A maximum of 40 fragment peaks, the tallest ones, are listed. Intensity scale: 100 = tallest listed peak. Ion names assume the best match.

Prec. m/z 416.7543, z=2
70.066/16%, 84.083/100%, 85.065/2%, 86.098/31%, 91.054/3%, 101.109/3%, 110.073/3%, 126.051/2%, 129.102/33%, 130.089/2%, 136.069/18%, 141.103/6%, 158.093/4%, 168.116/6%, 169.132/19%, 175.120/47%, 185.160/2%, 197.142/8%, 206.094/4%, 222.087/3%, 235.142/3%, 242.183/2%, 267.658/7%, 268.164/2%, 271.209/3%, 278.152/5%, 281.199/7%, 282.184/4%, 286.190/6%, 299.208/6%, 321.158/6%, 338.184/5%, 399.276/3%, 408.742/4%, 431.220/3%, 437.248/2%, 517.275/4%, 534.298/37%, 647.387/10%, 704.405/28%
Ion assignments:
  175.120 y(1)+
  338.184 y(2)+
  437.248 y(3)+
  534.298 y(4)+
  267.658 y(4)++
  647.387 y(5)+
  704.405 y(6)+
  299.208 b(3)+
  158.093 y(1)-NH3+
  321.158 y(2)-NH3+
  517.275 y(4)-NH3+
  168.116 b(2)-H2O+
  281.199 b(3)-H2O+
  282.184 b(3)-NH3+
  101.109 a(1)+
  271.209 a(3)+
  268.164 internal GLP
  70.066 Imm-P
  84.083 Imm-K-NH3
  86.098 Imm-L/I
Candidate sequences:
  KGLPVYR - 99%
Modifications: none | Chemical formula: C39H65N11O9 | Monoisotopic mass: 831.4967 Da | Bond coverage: 6 of 6 | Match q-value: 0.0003 | Protein match: Enolase (102655754, A0A7M7LR35) | Protein positions: 126-132 | Taxon: Apis mellifera | Order taken from the database: none

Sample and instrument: Taxonomy: Apis mellifera. The study catalogues the proteins of honeybee sperm. Sperm was separated from seminal fluid of pooled ejaculates from sexually mature males and analysed by 2D PAGE with LC-MS of spots and by gel-free MudPIT. Semen from mature males pooled, sperm pelleted by repeated centrifugation in Hayes solution; trypsin digestion; MudPIT: strong cation exchange then C18 reverse-phase HPLC on Agilent QTOF; 2D PAGE spots on C18 with Agilent ion trap. Sample conditions: material: sperm; time: adult male, 2-3 weeks after emergence; method: MudPIT, strong cation exchange then C18, Agilent QTOF. Enzyme used for proteolysis: trypsin.